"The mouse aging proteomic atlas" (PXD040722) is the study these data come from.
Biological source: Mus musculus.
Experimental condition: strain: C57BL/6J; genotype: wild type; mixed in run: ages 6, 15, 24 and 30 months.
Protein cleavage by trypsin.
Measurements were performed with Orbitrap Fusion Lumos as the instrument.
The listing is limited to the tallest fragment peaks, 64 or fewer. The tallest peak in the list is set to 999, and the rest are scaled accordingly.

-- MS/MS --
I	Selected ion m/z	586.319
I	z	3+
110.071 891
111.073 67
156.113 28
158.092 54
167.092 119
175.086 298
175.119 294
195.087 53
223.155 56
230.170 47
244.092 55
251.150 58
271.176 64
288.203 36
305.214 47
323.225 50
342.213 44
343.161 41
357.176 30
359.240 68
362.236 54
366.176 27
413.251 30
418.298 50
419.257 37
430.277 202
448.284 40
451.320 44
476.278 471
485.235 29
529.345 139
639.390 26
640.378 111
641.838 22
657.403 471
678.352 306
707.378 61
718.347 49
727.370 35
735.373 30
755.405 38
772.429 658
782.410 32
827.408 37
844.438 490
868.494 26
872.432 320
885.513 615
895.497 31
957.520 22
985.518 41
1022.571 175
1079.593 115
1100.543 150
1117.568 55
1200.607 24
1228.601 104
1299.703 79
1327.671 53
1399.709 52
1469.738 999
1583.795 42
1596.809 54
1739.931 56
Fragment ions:
175.119  y1 +R
288.203  y2 +L
359.240  y3 +A
430.277  y4 +A
529.345  y5 +V
657.403  y6 +Q
772.429  y7 +D
885.513  y8 +L
1022.571  y9 +H
1079.593  y10 +G
362.236  b1 +[TMTpro]-G
476.278  b2 +N
678.352  b3 +W[Oxidation]
735.373  b4 +G
872.432  b5 +H
985.518  b6 +L
1100.543  b7 +D
1228.601  b8 +Q
1327.671  b9 +V
1469.738  b11 +AA
158.092  y1-17
271.176  y2-17
342.213  y3-17
413.251  y4-17
640.378  y6-17
755.405  y7-17
868.494  y8-17
718.347  b4-17
448.284  a2
707.378  a4
844.438  a5
957.520  a6
1200.607  a8
167.092  internal-GH-28
195.087  internal-GH
223.155  internal-HL-28
244.092  internal-DQ
251.150  internal-HL
343.161  internal-DQV
357.176  internal-LDQ
366.176  internal-HLD
110.071  H immonium
305.214  intact tag
111.073  H immonium isotope
Best match: [TMTpro]-GNW[Oxidation]GHLDQVAALR [90%]
Mods: a TMTpro tag on the N-terminus and oxidation on W3 | Formula: C71[13C]7H122N22[15N]2O22 | Bonds covered: 12 of 12